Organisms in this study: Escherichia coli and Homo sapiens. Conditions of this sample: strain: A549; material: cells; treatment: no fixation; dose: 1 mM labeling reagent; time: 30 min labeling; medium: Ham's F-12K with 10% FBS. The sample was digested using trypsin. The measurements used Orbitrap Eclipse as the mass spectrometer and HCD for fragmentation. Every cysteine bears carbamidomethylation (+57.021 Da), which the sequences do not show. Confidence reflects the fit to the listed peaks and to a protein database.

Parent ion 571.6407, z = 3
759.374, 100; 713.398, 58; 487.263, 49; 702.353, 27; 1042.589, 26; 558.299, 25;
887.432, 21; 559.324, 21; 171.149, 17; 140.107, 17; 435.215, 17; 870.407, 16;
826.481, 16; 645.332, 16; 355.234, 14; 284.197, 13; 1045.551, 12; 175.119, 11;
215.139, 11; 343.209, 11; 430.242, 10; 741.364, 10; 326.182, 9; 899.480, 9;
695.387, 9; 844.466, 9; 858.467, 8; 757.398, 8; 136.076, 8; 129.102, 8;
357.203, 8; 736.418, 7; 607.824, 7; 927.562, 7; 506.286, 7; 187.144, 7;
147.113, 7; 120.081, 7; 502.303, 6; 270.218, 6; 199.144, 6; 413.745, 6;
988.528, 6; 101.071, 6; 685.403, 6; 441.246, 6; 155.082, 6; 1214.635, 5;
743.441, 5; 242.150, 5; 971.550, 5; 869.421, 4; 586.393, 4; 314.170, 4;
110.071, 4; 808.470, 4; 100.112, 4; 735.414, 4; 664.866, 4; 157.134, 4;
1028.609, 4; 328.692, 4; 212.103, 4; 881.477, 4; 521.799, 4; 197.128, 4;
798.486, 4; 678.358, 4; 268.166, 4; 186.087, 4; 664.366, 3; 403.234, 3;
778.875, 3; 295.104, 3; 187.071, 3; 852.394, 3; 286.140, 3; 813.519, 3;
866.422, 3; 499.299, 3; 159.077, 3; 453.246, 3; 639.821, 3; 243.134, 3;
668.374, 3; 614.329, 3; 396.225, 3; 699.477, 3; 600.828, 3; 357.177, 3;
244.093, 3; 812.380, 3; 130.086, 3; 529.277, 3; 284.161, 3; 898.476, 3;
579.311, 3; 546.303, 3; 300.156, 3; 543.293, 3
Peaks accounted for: 175.119 y1 +R; 343.209 y3 +PA; 430.242 y4 +S; 487.263 y5 +G; 558.299 y6 +A; 645.332 y7 +S; 702.353 y8 +G; 759.374 y9 +G; 887.432 y10 +Q; 529.277 y12²⁺ +GL; 284.197 b2 +VK[+56.0262]; 355.234 b3 +A; 502.303 b4 +F; 559.324 b5 +G; 328.692 b6²⁺ +P; 713.398 b7 +G; 357.203 b7²⁺; 826.481 b8 +L; 413.745 b8²⁺; 506.286 b10²⁺ +QG; 326.182 y3-NH3; 741.364 y9-H2O; 869.421 y10-H2O; 870.407 y10-NH3; 435.215 y10-H2O²⁺; 695.387 b7-H2O; 808.470 b8-H2O; 685.403 a7; 798.486 a8; 155.082 int(GP); 159.077 int(SA); 186.087 int(QG); 212.103 int(GPG); 242.150 int(LQ); 268.166 int(PGL); 396.225 int(PGLQ); 403.234 int(K[+56.0262]AF); 453.246 int(PGLQG); 101.071 immonium Q; 120.081 immonium F
Candidate: VK[+56.0262]AFGPGLQGGSAGSPAR
Confidence: fair